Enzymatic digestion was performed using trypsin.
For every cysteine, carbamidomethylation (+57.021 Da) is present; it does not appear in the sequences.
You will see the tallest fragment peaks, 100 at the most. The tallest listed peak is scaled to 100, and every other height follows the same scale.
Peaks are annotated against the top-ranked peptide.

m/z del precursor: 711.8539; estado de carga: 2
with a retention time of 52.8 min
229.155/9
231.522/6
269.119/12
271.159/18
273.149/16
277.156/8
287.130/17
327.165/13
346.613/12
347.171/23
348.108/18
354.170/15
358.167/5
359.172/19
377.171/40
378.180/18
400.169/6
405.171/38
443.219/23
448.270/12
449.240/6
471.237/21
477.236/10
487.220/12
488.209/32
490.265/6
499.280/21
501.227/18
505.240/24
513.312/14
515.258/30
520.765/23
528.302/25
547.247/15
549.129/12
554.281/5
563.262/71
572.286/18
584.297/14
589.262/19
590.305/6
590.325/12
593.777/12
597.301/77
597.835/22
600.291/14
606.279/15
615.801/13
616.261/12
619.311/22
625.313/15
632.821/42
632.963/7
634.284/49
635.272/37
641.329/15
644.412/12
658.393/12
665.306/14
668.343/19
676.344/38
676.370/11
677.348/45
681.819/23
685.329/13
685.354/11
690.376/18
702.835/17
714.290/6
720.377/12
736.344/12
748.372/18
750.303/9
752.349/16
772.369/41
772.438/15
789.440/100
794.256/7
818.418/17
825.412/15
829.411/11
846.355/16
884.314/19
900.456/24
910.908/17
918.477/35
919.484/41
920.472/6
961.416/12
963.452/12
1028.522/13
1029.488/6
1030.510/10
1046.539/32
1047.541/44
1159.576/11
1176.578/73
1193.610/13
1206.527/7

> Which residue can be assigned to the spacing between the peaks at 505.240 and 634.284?
The separation is 129.044, consistent with glutamate (E) at residue mass 129.043.

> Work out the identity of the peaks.
563.26 -> y5; 676.34 -> y6; 789.44 -> y7; 918.48 -> y8; 1046.54 -> y9; 1193.61 -> y10; 597.30 -> y10^2; 632.82 -> y11^2; 668.34 -> y12^2; 505.24 -> b5; 634.28 -> b6; 900.46 -> y8-H2O; 1028.52 -> y9-H2O; 515.26 -> y9-NH3^2; 1176.58 -> y10-NH3; 359.17 -> b4-H2O; 488.21 -> b5-NH3; 616.26 -> b6-H2O; 347.17 -> AFQ internal; 919.48 -> y8 M+1

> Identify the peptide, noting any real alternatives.
1. SAAFQEIIDTAEK - 99%

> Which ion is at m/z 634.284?
The annotation at m/z 634.284 is b6, which stands for the first 6 residues (SAAFQE), charge 1+.